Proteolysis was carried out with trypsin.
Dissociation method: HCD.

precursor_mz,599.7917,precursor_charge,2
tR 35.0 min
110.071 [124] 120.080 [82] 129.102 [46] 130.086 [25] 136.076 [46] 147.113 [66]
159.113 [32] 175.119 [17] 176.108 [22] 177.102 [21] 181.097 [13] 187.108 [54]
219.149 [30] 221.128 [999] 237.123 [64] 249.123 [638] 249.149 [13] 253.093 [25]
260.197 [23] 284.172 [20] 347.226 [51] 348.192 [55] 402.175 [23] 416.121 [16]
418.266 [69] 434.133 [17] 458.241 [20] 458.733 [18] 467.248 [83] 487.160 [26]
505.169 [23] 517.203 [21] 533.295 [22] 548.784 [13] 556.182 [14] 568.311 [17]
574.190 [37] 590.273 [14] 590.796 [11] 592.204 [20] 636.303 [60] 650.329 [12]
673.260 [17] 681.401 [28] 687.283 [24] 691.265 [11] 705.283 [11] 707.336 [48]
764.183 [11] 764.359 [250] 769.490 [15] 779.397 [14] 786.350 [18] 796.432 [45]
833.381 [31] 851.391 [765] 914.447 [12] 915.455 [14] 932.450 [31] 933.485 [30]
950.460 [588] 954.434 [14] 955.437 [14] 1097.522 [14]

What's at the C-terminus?
Lysine, K.

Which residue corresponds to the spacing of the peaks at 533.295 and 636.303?
Here the gap is 103.008, a match for cysteine (C) with its residue mass of 103.009.

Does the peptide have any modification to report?
No modification to report.

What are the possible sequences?
TFVSGACDASIK
Confidence: firm

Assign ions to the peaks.
Imm-F at 120.080; y1-H2O at 129.102; y1-NH3 at 130.086; y1 at 147.113; internal VS-CO at 159.113; internal VS at 187.108; a2 at 221.128; b2 at 249.123; y2 at 260.197; y3 at 347.226; b3 at 348.192; y4 at 418.266; y5 at 533.295; y6 at 636.303; y7 at 707.336; y8 at 764.359; y9-H2O at 833.381; y9 at 851.391; y10-H2O at 932.450; y10 at 950.460; y11 at 1097.522